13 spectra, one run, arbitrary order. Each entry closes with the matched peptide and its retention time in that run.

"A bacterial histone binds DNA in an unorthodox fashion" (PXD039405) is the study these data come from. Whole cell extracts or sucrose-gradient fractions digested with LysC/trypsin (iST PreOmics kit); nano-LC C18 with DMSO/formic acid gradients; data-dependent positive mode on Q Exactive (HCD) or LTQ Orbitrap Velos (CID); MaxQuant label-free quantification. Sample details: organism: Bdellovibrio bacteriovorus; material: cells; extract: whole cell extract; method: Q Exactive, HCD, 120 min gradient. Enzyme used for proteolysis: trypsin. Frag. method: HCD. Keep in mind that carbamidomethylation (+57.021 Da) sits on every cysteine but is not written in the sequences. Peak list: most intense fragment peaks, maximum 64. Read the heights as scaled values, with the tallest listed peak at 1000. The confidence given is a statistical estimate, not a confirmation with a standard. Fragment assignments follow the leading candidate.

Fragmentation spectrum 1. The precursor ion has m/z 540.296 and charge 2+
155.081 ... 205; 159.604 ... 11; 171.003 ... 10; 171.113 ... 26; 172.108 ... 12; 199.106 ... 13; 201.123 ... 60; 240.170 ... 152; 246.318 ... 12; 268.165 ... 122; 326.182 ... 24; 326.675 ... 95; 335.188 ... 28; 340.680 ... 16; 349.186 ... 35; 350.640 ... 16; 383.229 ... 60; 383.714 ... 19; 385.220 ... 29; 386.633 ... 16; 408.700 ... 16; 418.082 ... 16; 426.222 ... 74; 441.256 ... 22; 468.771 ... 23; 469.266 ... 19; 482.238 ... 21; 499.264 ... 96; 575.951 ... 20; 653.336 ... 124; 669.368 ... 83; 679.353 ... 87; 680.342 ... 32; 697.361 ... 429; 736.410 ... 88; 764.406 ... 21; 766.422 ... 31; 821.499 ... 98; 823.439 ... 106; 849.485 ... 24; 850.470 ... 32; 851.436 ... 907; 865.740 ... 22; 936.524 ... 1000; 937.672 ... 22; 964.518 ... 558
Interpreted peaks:
383.229  y4
385.220  b3 +DLR
499.264  b4 +N
697.361  b6 +PT
349.186  b6²⁺
851.436  b8 +PG
426.222  b8²⁺
964.518  b9 +I
268.165  y3-H2O
482.238  b4-NH3
679.353  b6-H2O
680.342  b6-NH3
201.123  a2
669.368  a6
823.439  a8
936.524  a9
155.081  internal PG
171.113  internal GI
199.106  internal PT
Best match: DLRNPTPGIP (prob. 0.99)
Recorded at 91.2 min

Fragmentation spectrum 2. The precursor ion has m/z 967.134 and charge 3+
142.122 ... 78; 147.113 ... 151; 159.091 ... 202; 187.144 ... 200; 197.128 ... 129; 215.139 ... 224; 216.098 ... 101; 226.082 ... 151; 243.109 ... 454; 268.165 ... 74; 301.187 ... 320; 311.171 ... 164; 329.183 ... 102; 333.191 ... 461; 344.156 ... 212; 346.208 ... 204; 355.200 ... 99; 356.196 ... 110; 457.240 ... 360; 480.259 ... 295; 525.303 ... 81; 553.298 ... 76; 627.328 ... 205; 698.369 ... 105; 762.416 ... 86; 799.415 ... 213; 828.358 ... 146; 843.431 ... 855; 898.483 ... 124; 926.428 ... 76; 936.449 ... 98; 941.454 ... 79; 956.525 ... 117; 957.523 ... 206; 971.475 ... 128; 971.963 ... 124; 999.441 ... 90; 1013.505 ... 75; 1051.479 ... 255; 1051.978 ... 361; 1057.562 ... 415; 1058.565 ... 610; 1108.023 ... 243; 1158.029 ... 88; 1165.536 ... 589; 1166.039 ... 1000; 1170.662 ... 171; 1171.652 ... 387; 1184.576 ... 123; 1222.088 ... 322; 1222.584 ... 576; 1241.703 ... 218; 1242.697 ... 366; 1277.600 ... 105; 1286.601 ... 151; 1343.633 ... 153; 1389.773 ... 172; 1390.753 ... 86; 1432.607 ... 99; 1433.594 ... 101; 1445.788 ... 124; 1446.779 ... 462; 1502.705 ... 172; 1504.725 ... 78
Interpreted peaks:
147.113  y1 +K
333.191  y2 +W
480.259  y3 +F
627.328  y4 +F
698.369  y5 +A
799.415  y6 +T
898.483  y7 +V
1013.505  y8 +D
1184.576  y10 +GN
1502.705  y13 +GNF
971.475  y17²⁺
1051.479  y18²⁺ +C
1108.023  y19²⁺ +I
1165.536  y20²⁺ +D
1222.088  y21²⁺ +I
215.139  b2 +LT
329.183  b3 +N
457.240  b4 +Q
1277.600  y22-NH3²⁺
197.128  b2-H2O
311.171  b3-H2O
553.298  b5-NH3
187.144  a2
301.187  a3
344.156  internal TNQ
356.196  internal NQI
159.091  immonium W
1051.978  y18²⁺+i
1166.039  y20²⁺+i
1222.584  y21²⁺+i
Best match: LTNQIDICARPDGNFGNDVTAFFWK (prob. 0.99)
Recorded at 129.8 min

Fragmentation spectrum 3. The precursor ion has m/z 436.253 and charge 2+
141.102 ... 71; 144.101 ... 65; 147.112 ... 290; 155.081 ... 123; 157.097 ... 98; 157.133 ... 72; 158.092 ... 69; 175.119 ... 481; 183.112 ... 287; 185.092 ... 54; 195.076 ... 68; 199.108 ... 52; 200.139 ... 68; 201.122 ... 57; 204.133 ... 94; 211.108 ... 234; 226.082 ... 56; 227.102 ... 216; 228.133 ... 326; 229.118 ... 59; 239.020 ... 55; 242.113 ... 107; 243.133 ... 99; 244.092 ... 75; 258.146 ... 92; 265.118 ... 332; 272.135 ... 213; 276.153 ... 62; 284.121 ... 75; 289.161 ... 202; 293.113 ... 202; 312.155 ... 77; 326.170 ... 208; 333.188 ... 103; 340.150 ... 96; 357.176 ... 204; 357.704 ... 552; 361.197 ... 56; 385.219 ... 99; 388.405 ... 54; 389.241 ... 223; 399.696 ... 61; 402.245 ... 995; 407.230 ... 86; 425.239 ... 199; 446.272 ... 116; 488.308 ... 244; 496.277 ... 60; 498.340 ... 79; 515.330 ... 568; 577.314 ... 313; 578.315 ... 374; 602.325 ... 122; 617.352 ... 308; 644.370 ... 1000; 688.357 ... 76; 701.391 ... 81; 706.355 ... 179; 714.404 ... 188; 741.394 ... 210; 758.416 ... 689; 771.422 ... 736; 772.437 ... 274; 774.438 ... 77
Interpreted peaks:
175.119  y1 +R
289.161  y2 +N
402.245  y3 +L
515.330  y4 +I
644.370  y5 +E
758.416  y6 +N
228.133  b2 +LN
357.176  b3 +E
158.092  y1-NH3
272.135  y2-NH3
385.219  y3-NH3
741.394  y6-NH3
211.108  b2-NH3
340.150  b3-NH3
200.139  a2
226.082  internal NE-H2O
243.133  internal EI
244.092  internal NE
Best match: LNEILNR (prob. 0.99)
Further peaks fit a co-eluting peptide: YEMITGR, charge 2, m/z 435.21; its peaks: b2 293.113, y3 333.188, y4 446.272, y5 577.314, y6 706.355
Recorded at 60.3 min

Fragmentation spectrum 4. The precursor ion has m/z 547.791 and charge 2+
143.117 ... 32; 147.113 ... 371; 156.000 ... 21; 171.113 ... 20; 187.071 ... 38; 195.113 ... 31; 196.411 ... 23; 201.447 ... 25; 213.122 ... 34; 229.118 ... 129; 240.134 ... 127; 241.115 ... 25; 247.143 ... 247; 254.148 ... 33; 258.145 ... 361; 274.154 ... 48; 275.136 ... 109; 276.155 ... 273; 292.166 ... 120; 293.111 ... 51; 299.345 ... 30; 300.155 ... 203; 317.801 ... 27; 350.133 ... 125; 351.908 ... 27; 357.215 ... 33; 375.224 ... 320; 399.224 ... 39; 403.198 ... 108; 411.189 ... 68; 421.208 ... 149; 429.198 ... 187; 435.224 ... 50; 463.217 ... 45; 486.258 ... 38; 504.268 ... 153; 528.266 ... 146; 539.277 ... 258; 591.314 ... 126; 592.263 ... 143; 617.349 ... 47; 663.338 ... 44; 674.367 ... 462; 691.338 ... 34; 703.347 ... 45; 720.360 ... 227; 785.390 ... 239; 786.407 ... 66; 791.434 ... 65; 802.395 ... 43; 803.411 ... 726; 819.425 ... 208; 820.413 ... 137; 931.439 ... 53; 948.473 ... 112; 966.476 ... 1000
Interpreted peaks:
147.113  y1 +K
276.155  y2 +E
375.224  y3 +V
504.268  y4 +E
617.349  y5 +L
674.367  y6 +G
803.411  y7 +E
966.476  y8 +Y
292.166  b2 +KY
421.208  b3 +E
591.314  b5 +GL
720.360  b6 +E
819.425  b7 +V
948.473  b8 +E
258.145  y2-H2O
357.215  y3-H2O
486.258  y4-H2O
274.154  b2-H2O
275.136  b2-NH3
403.198  b3-H2O
802.395  b7-NH3
931.439  b8-NH3
791.434  a7
539.277  precursor-NH3²⁺
143.117  internal GL-CO
171.113  internal GL
187.071  internal EG
229.118  internal EV
293.111  internal YE
300.155  internal EGL
350.133  internal YEG
399.224  internal GLEV
429.198  internal EGLE
463.217  internal YEGL
Best match: KYEGLEVEK (prob. 0.99)
Recorded at 47.6 min

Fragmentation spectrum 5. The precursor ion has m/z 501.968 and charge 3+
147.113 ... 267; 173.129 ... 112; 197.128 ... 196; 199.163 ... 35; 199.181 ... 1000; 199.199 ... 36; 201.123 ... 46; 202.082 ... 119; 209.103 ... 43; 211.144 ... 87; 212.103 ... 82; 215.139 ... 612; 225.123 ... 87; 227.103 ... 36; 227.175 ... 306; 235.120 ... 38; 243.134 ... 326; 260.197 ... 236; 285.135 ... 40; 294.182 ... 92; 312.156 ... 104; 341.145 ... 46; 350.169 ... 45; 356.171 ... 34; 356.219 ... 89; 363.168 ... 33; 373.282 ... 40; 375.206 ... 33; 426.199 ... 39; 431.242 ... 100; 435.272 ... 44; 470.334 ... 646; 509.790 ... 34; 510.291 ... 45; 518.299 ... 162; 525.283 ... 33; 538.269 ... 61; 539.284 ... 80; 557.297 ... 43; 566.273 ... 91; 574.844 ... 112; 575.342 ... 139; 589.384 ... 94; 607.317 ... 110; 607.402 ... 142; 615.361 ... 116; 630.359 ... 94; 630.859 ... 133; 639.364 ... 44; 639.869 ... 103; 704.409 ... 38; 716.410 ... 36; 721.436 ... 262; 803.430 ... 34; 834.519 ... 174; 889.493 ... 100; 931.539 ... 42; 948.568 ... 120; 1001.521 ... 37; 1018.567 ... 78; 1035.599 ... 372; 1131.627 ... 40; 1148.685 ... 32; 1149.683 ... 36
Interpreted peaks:
147.113  y1 +K
260.197  y2 +L
373.282  y3 +L
470.334  y4 +P
607.402  y5 +H
721.436  y6 +N
834.519  y7 +L
948.568  y8 +N
1035.599  y9 +S
518.299  y9²⁺
1148.685  y10 +L
574.844  y10²⁺
639.364  y11²⁺ +E
227.175  b2 +LL
356.219  b3 +E
1131.627  b10
704.409  y6-NH3
931.539  y8-NH3
1018.567  y9-NH3
509.790  y9-NH3²⁺
630.359  y11-H2O²⁺
630.859  y11-NH3²⁺
199.181  a2
173.129  internal LS-CO
201.123  internal LS
202.082  internal SN
211.144  internal PL
215.139  internal LE-CO
225.123  internal LE-H2O
235.120  internal HP
243.134  internal LE
575.342  y10²⁺+i
1149.683  y10+i
Best match: LLELSNLNHPLLK (prob. 0.99)
Further peaks fit a co-eluting peptide: NPEIFANTLAHFK, charge 3, m/z 501.26; its peaks: b2 212.103, y2 294.182, b3 341.145, y3 431.242, y5 615.361, y6 716.410
Recorded at 104.3 min

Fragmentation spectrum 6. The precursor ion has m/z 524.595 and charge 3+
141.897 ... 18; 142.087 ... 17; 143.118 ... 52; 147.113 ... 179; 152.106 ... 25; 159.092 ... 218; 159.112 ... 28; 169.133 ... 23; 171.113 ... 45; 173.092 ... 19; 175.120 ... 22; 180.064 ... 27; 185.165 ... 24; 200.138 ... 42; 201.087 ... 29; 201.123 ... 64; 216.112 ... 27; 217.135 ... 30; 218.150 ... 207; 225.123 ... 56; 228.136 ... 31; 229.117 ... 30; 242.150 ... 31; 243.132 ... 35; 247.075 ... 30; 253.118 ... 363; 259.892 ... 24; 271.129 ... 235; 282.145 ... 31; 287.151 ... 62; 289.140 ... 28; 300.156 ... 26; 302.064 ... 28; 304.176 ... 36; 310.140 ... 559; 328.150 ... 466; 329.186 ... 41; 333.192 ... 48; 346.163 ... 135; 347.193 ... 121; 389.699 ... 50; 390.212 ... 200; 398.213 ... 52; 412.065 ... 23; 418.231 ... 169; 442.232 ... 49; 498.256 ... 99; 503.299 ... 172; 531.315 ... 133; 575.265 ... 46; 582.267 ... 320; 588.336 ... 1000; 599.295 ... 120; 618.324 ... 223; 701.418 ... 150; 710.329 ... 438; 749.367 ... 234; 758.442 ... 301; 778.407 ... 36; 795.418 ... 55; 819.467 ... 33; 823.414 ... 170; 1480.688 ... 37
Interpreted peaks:
147.113  y1 +K
333.192  y2 +W
390.212  y3 +G
503.299  y4 +L
618.324  y5 +D
749.367  y6 +M
304.176  b2 +FR
582.267  b4 +YD
710.329  b5 +Q
823.414  b6 +L
287.151  b2-NH3
795.418  a6
159.092  immonium W
Best match: FRYDQLMDLGWK (prob. 0.99)
Recorded at 124.0 min

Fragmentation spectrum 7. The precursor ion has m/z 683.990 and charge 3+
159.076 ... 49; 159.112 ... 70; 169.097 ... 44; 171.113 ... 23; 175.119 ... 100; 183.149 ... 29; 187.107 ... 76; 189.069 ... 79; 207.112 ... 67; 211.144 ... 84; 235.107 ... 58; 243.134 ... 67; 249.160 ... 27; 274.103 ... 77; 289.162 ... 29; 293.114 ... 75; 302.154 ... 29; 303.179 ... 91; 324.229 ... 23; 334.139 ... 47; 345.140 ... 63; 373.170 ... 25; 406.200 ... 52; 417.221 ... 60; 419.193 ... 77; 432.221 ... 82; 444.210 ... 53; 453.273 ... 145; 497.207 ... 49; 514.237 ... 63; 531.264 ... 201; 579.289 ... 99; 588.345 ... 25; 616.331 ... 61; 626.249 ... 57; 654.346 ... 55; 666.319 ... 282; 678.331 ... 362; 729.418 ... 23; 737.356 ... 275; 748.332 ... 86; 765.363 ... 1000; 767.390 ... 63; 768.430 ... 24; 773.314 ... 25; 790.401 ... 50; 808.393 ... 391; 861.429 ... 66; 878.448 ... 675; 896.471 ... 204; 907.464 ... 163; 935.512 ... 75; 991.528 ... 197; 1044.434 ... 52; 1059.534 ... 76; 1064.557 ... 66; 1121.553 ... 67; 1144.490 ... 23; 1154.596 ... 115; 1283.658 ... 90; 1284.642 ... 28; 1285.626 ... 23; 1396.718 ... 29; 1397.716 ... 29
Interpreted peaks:
175.119  y1 +R
303.179  y2 +Q
432.221  y3 +E
579.289  y4 +F
666.319  y5 +S
737.356  y6 +A
808.393  y7 +A
907.464  y8 +V
1121.553  y10 +DV
334.139  b3 +ADF
497.207  b4 +Y
626.249  b5 +E
773.314  b6 +F
1044.434  b9 +GVD
159.076  a2
419.193  internal FGVD
Best match: ADFYEFGVDVVAASFEQR (prob. 0.99)
Further peaks fit a co-eluting peptide: VSADAPLLEYLISFNQNR, charge 3, m/z 684.03; its peaks: b2 187.107, y2 289.162, b4 373.170, y3 417.221, b5 444.210, y4 531.264, b7 654.346, y5 678.331, y6 765.363, y7 878.448, b9 896.471, y8 991.528, b10 1059.534, y9 1154.596, y11 1396.718
Recorded at 140.0 min

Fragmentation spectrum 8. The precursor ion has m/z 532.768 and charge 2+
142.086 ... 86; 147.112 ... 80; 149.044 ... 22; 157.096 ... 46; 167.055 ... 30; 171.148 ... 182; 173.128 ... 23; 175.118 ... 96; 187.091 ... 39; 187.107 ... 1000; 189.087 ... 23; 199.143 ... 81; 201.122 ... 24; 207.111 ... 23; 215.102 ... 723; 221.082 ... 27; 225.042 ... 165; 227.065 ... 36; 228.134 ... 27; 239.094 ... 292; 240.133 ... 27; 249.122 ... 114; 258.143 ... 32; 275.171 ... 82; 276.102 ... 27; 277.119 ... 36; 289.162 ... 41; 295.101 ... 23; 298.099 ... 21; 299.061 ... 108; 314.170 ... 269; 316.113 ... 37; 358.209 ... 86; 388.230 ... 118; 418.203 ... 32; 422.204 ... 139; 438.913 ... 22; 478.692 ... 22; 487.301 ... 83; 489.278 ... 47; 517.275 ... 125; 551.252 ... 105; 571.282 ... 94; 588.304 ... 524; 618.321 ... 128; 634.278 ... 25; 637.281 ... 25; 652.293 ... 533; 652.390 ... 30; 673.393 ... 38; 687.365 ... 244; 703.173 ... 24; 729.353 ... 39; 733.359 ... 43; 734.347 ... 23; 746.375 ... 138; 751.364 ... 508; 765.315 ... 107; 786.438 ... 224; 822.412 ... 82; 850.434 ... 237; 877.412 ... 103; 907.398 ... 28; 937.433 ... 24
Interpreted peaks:
147.112  y1 +K
275.171  y2 +Q
422.204  y3 +M(ox)
551.252  y4 +E
652.293  y5 +T
751.364  y6 +V
850.434  y7 +V
215.102  b2 +DV
314.170  b3 +V
258.143  y2-NH3
358.209  y3-CH4SO
634.278  y5-H2O
687.365  y6-CH4SO
733.359  y6-H2O
734.347  y6-NH3
786.438  y7-CH4SO
187.107  a2
171.148  internal VV-CO
173.128  internal VT-CO
199.143  internal VV
201.122  internal VT
276.102  internal M(ox)Q
Best match: DVVVTEM(ox)QK (prob. 0.99)
Recorded at 47.3 min

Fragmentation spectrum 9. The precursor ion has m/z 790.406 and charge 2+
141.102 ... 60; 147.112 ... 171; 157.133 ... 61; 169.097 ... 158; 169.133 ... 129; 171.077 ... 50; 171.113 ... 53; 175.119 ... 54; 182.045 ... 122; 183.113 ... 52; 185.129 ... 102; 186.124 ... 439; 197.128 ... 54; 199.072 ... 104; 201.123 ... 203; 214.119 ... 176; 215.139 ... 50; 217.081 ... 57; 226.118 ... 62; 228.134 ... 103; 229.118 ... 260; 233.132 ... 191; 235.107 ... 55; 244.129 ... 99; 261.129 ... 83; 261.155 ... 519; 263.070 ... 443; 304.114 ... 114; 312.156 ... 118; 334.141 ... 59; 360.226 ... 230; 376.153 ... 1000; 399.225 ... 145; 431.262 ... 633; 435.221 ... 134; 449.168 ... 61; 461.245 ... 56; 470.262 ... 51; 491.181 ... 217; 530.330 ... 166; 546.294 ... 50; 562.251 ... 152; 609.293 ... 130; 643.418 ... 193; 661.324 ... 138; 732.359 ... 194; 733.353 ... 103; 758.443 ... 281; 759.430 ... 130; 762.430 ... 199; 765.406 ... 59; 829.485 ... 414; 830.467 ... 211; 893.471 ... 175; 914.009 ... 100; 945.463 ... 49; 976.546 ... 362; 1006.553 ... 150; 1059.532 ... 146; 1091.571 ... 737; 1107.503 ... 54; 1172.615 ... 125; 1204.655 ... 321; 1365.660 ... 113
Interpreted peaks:
147.112  y1 +K
261.155  y2 +N
360.226  y3 +V
431.262  y4 +A
530.330  y5 +V
643.418  y6 +L
758.443  y7 +D
829.485  y8 +A
976.546  y9 +F
1091.571  y10 +D
546.294  y10²⁺
1204.655  y11 +I
229.118  b2 +ID
376.153  b3 +M(ox)
244.129  y2-NH3
312.156  b3-CH4SO
201.123  a2
171.113  internal VA
186.124  internal VN-CO
214.119  internal VN
233.132  internal M(ox)I-CO
261.129  internal M(ox)I
263.070  internal DM(ox)
334.141  internal DFA
399.225  internal ADLV
449.168  internal DFAD
491.181  internal DM(ox)ID
Best match: IDM(ox)IDFADLVAVNK (prob. 0.99)
Recorded at 130.1 min

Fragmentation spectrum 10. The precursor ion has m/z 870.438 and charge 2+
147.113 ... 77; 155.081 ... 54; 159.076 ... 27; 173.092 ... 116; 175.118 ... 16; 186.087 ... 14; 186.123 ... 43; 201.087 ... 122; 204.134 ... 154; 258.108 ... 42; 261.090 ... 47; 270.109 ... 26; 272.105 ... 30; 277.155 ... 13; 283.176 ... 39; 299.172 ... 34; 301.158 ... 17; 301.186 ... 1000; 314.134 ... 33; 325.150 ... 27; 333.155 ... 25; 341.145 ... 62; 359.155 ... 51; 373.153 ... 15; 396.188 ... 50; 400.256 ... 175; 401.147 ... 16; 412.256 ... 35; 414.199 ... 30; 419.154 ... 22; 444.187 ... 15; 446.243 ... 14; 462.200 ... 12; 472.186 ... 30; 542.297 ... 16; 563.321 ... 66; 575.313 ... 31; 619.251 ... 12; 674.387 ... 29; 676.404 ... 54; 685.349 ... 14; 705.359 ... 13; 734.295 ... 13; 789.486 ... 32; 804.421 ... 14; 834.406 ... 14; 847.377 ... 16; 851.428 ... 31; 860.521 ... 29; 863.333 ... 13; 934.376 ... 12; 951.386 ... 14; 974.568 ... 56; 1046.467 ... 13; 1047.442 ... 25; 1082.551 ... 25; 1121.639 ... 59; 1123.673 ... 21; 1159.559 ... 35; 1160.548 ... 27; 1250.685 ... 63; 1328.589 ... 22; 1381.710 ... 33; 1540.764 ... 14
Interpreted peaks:
147.113  y1 +K
204.134  y2 +G
301.186  y3 +P
400.256  y4 +V
563.321  y5 +Y
676.404  y6 +L
789.486  y7 +L
860.521  y8 +A
974.568  y9 +N
1121.639  y10 +F
1250.685  y11 +E
1381.710  y12 +M
201.087  b2 +AE
258.108  b3 +G
359.155  b4 +T
951.386  b9
186.123  y2-H2O
283.176  y3-H2O
341.145  b4-H2O
472.186  b5-H2O
863.333  b8-NH3
1046.467  b10-H2O
1047.442  b10-NH3
1159.559  b11-H2O
173.092  a2
155.081  internal PG
159.076  internal GT
186.087  internal NA
261.090  internal ME
277.155  internal LY
299.172  internal NAL
333.155  internal FNA
412.256  internal NALL
462.200  internal EFNA
Best match: AEGTMEFNALLYVPGK (prob. 0.99)
Recorded at 127.4 min

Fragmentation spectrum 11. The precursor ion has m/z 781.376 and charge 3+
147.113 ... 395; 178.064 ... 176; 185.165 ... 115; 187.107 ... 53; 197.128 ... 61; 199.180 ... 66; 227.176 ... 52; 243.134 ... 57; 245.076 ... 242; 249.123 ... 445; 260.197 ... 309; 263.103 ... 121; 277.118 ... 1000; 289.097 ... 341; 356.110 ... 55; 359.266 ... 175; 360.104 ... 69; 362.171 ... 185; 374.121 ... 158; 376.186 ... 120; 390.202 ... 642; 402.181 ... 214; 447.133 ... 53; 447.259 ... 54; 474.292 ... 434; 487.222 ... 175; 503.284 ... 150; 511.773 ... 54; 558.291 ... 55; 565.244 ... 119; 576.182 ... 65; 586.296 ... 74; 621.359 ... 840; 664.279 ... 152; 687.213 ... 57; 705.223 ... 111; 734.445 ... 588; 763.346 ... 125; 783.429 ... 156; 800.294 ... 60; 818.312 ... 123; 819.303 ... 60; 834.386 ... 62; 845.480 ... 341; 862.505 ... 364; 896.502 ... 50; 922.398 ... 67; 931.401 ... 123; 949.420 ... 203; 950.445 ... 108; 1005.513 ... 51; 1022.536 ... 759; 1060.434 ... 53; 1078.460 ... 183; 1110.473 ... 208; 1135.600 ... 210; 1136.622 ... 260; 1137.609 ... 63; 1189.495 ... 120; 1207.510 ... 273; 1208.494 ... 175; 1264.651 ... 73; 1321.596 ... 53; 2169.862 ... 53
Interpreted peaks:
147.113  y1 +K
260.197  y2 +I
359.266  y3 +V
474.292  y4 +D
621.359  y5 +F
734.445  y6 +L
862.505  y7 +Q
1022.536  y8 +C
511.773  y8²⁺
1135.600  y9 +L
1264.651  y10 +E
277.118  b2 +FE
390.202  b3 +L
503.284  b4 +L
834.386  b7 +SDE
949.420  b8 +D
1078.460  b9 +E
1207.510  b10 +E
845.480  y7-NH3
1005.513  y8-NH3
931.401  b8-H2O
1060.434  b9-H2O
1189.495  b10-H2O
249.123  a2
199.180  internal LL-CO
227.176  internal LL
243.134  internal EL
245.076  internal DE
263.103  internal FD
289.097  internal CQ
356.110  internal EDE-H2O
360.104  internal DED
362.171  internal FDV
374.121  internal EDE
376.186  internal LFD
402.181  internal LCQ
447.133  internal SDED
Best match: FELLSDEDEELCQLFDVIK (prob. 0.99)
Recorded at 144.0 min

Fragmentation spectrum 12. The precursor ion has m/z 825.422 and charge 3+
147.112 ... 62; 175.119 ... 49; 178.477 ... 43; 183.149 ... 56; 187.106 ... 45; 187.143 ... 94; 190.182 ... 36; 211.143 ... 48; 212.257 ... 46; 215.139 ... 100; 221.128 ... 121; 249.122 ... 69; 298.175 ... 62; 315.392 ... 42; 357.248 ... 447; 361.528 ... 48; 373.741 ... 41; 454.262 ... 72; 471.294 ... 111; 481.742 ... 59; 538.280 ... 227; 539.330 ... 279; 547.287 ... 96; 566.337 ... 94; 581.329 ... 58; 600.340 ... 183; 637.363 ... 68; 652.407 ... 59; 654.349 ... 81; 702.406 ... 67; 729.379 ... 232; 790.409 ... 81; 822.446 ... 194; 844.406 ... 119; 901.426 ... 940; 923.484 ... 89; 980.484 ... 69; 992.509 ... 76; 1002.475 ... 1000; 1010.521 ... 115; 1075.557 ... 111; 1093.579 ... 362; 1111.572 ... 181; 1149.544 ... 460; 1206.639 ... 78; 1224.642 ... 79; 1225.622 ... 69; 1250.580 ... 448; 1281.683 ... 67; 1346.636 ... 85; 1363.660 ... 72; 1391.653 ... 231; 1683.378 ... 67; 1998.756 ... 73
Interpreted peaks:
147.112  y1 +K
357.248  y3 +PL
471.294  y4 +N
600.340  y5 +E
729.379  y6 +E
844.406  y7 +D
901.426  y8 +G
1002.475  y9 +T
1149.544  y10 +F
1250.580  y11 +T
1363.660  y12 +L
215.139  b2 +LT
566.337  b5 +LTH
637.363  b6 +A
822.446  b8 +GQ
923.484  b9 +T
1010.521  b10 +S
1111.572  b11 +T
1224.642  b12 +L
454.262  y4-NH3
1346.636  y12-NH3
992.509  b10-H2O
1093.579  b11-H2O
547.287  b11-H2O²⁺
1206.639  b12-H2O
654.349  b13-H2O²⁺
187.143  a2
183.149  internal PL-CO
211.143  internal PL
221.128  internal TF-CO
249.122  internal TF
Best match: LTLTHAGQTSTLTFTGDEENPLK (prob. 0.99)
Recorded at 103.7 min

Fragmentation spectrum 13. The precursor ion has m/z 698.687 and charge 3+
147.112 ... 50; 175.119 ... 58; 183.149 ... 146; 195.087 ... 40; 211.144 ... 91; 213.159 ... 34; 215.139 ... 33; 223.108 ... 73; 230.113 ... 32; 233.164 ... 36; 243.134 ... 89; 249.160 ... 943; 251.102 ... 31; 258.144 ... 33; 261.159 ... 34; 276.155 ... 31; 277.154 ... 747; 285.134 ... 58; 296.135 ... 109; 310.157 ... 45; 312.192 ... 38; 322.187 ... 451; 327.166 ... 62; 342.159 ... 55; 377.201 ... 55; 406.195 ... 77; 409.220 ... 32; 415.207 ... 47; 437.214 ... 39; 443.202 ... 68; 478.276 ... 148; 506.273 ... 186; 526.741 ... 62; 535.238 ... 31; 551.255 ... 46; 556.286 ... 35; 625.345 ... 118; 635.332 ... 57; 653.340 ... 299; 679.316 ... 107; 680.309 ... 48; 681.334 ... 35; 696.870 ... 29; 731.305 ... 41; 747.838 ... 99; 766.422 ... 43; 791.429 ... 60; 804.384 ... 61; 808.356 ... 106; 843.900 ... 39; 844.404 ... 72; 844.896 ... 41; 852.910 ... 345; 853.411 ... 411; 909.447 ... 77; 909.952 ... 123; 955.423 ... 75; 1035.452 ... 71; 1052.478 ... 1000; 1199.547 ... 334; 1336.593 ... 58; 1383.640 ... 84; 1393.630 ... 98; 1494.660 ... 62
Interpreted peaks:
175.119  y1 +R
322.187  y2 +F
437.214  y3 +D
551.255  y4 +N
679.316  y5 +Q
808.356  y6 +E
955.423  y7 +F
1052.478  y8 +P
526.741  y8²⁺
1199.547  y9 +F
1336.593  y10 +H
1393.630  y11 +G
1494.660  y12 +T
747.838  y12²⁺
804.384  y13²⁺ +L
852.910  y14²⁺ +P
909.447  y15²⁺ +L
277.154  b2 +YL
1035.452  y8-NH3
843.900  y14-H2O²⁺
844.404  y14-NH3²⁺
249.160  a2
183.149  internal LP-CO
195.087  internal GH
211.144  internal LP
215.139  internal LT
285.134  internal HF
296.135  internal TGH
312.192  internal PLT
342.159  internal GHF
409.220  internal LTGH
443.202  internal TGHF
506.273  internal PLTGH
653.340  internal PLTGHF
853.411  y14²⁺+i
909.952  y15²⁺+i
Best match: YLLPLTGHFPFEQNDFR (prob. 0.99)
Recorded at 127.2 min